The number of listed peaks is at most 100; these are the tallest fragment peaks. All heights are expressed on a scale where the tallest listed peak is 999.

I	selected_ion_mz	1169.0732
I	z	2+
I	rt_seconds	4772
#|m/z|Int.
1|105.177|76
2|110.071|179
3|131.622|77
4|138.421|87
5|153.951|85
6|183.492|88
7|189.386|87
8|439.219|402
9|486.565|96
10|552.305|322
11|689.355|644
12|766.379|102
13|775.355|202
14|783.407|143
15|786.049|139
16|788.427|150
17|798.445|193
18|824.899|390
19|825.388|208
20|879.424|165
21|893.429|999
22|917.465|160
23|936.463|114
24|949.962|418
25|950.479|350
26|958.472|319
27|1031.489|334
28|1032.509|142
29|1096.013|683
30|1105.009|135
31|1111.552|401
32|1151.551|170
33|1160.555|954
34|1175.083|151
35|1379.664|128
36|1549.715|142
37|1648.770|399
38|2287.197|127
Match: DRTQIAIC(+57.02)PNNHEVHIYEK, 99%
Precursor mass error: -0.6 ppm
Intensity explained: 76%
Species: Homo sapiens
Observed mass: 2336.132 Da
Residues the ladder does not order: R2-I7, P9-H12
Assigned peaks:
mz,ion
893.429,b15(2+)
1160.555,precursor-NH3(2+)
1096.013,b18(2+)
689.355,y5
949.962,b16(2+)
439.219,y3
1111.552,y18(2+)
1648.770,b14
824.899,b14(2+)
1031.489,b17(2+)
552.305,y4
958.472,b8
775.355,b13(2+)
798.445,b7
110.071,H immonium
1151.551,b10-H2O
917.465,y7
788.427,y6
1549.715,b13
1379.664,y11

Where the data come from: Sample from Homo sapiens. Proteins were subjected to digestion with trypsin. Fragment ions were generated by HCD.